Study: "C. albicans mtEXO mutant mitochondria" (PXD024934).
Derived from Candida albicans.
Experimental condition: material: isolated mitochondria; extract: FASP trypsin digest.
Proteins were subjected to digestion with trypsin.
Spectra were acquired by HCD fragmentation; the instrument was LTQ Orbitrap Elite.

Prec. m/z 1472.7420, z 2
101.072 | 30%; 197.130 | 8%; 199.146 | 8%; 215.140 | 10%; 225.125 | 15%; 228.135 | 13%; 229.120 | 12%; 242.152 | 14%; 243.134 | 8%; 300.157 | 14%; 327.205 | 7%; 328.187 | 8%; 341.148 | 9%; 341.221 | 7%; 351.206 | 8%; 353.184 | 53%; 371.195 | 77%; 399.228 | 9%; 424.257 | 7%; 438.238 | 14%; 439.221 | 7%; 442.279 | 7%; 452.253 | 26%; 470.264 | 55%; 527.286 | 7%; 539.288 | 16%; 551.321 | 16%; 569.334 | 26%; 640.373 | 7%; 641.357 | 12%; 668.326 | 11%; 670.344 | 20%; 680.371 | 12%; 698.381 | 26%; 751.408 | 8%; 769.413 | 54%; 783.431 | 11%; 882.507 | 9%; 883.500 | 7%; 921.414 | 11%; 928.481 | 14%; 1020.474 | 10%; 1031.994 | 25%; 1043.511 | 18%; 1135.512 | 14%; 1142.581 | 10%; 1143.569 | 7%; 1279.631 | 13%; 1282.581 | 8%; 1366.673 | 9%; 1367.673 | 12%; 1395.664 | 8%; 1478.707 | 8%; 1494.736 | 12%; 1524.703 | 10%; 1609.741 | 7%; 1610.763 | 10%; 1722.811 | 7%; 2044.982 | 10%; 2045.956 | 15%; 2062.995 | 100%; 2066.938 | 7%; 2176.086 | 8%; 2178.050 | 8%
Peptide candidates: {"ELQVVEAIPNELDQSHVDFLETSGFK": "99%"}
PTMs: none | Chemical formula: C131H202N32O45 | Calculated mass: 2943.4502 Da | Share of listed intensity explained: 80% | Bond coverage: 18 of 25 | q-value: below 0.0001 | Protein's organism: Candida albicans
Fragment ions:
101.072  Imm-Q
199.146  internal VV
215.140  a2
225.125  b2-18
228.135  internal QV
229.120  internal VE
242.152  internal LQ
243.134  b2
300.157  internal VEA
327.205  internal QVV
328.187  internal VVE
341.148  internal PNE
341.221  internal LQV
351.206  y3
353.184  b3-18
371.195  b3
399.228  internal VVEA
438.238  y4
452.253  b4-18
470.264  b4
539.288  y5
551.321  b5-18
569.334  b5
668.326  y6
680.371  b6-18
698.381  b6
751.408  b7-18
769.413  b7
882.507  b8
928.481  y8
1031.994  y18(2+)
1043.511  y9
1142.581  y10
1279.631  y11
1366.673  y12
1367.673  y12+i
1494.736  y13
1609.741  y14
2044.982  y18-18
2045.956  y18-17
2062.995  y18
2176.086  y19